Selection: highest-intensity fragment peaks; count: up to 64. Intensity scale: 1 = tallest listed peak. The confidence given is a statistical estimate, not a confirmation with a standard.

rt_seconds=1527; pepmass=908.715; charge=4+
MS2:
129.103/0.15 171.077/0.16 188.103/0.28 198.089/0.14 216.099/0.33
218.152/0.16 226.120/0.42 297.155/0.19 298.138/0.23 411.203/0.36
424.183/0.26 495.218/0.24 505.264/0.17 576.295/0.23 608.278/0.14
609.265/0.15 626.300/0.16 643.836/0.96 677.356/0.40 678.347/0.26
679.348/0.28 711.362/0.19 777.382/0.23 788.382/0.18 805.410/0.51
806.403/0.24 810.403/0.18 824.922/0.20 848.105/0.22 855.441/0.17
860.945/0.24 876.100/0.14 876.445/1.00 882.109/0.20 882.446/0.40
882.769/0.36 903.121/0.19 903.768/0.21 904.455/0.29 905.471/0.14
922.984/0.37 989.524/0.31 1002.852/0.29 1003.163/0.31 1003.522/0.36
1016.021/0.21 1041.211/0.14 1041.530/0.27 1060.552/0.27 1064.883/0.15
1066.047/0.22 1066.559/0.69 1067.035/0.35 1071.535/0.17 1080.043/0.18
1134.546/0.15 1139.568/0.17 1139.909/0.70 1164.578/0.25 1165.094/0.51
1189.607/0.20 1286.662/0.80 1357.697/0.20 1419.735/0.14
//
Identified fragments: y1-H2O at 129.103, a2 at 188.103, b2-H2O at 198.089, b2 at 216.099, y2 at 218.152, internal PQ at 226.120, internal PQA at 297.155, internal APE at 298.138, internal PQAN at 411.203, b4-NH3 at 424.183, b5-NH3 at 495.218, y5 at 505.264, y6 at 576.295, b6-H2O at 608.278, b6-NH3 at 609.265, b6 at 626.300, y13++ at 643.836, y7 at 677.356, y14++ at 679.348, y8-NH3 at 788.382, y8 at 805.410, y9 at 876.445, p-NH3++++ at 904.455, y10 at 989.524, y29+++ at 1002.852, y11 at 1060.552, b20-NH3++ at 1080.043, y33+++ at 1139.568, b22-H2O++ at 1164.578, b22-NH3++ at 1165.094, y12 at 1189.607, y13 at 1286.662, y14 at 1357.697, y27++ at 1419.735
Possible identities: {"QSPQANPAPVEEIREKTNGEVAPEALAQTASAEAK": "very likely"}
PTMs: none
Share of listed intensity explained: 57%
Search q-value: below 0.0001
Source protein: Uncharacterized protein (DEACI_2559, A0A8S0VXN0)
Stretches of unproven order: Q1-S2, P3-N6, P7-A8, P9-V21, S31-E33, A34-K35

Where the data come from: The sample was sourced from Acididesulfobacillus acetoxydans. Recorded for this sample: strain: DSM 29876; material: cells; medium: anoxic basal medium with glycerol and yeast extract; time: mid-exponential phase; treatment: sulfate as electron acceptor (20 mM sulfate). Digestion protease: trypsin. MS instrument: Orbitrap Exploris 480 | fragmentation: HCD.